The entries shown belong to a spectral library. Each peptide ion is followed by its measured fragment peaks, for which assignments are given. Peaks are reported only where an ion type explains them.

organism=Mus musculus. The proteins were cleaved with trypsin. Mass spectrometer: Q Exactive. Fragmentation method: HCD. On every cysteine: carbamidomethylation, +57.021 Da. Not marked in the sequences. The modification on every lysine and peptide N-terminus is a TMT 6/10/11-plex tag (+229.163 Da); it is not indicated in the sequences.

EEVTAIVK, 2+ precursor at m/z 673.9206
102.055	3	Imm-E
230.171	100	whole tag
331.218	15	a1
359.213	24	b1
376.276	61	y1
460.262	10	a2
475.345	23	y2
488.256	34	b2
559.330	7	a3
587.324	18	b3
588.429	11	y3
659.466	10	y4
670.363	6	b4-18
688.372	11	b4
741.396	8	b5-18
759.409	22	b5
760.516	10	y5
859.589	6	y6
872.494	17	b6
971.562	5	b7
988.626	4	y7
Confidence: confident, 99%

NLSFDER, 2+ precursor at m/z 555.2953
102.055	5	Imm-E
112.087	7	Imm-R-17
120.081	18	Imm-F
157.108	4	y1-18
158.093	10	y1-17
175.119	60	y1
230.171	29	whole tag
245.077	2	internal DE
286.152	8	y2-18
287.135	13	y2-17
304.162	100	y2
316.219	6	a1
344.213	24	b1
429.303	10	a2
457.298	13	b2
516.336	2	a3
526.319	4	b3-18
544.330	13	b3
663.405	3	a4
691.399	3	b4
789.399	2	b5-17
806.425	29	b5
Confidence: confident, 99%

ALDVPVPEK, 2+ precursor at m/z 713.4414
169.134	3	internal VP-28
197.129	2	internal VP
227.103	2	internal PE
230.170	52	whole tag
273.213	11	a1
301.208	24	b1
376.276	31	y1
386.297	5	a2
414.292	13	b2
487.308	1	y2-18
505.319	3	y2
529.319	100	b3
584.360	1	y3-18
600.393	4	a4
602.372	72	y3
628.387	18	b4
701.440	4	y4
725.439	7	b5
796.514	3	a6
798.493	18	y5
824.509	8	b6
897.562	8	y6
Confidence: confident, 99%

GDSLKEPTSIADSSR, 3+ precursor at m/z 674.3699
102.056	6	Imm-E
112.087	5	Imm-R-17
158.093	10	y1-17
175.119	29	y1
230.170	100	whole tag
349.183	48	y3
402.219	18	b2
480.300	11	b5^2
489.252	5	b3
544.821	15	b6^2
643.878	5	b8^2
668.700	4	precursor-17^3
678.382	5	b9-18^2
678.879	6	b9-17^2
810.442	6	y13^2
810.950	7	y13^2+i
836.964	11	b12^2
837.465	13	b12^2+i
933.474	18	y9
Confidence: confident, 99%

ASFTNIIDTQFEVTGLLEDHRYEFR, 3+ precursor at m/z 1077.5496
101.071	7	Imm-Q
110.072	80	Imm-H
112.087	7	Imm-R-17
120.081	28	Imm-F
158.093	12	y1-17
175.119	42	y1
230.114	8	internal TQ
230.171	100	whole tag
273.213	13	a1
277.119	8	internal FE
294.168	7	internal HR
301.208	22	b1
322.188	69	y2
360.245	7	a2
388.240	23	b2
445.719	8	y6-17^2
454.231	93	y6^2
507.314	7	a3
535.309	15	b3
586.274	19	internal HRYE
614.294	13	y4
636.356	14	b4
722.407	7	a5
750.401	47	b5
835.490	9	a6
863.484	35	b6
890.428	10	y6-17
907.454	19	y6
976.566	15	b7
1062.021	7	y17-17^2
1070.526	8	y17^2
1091.598	17	b8
Confidence: confident, 99%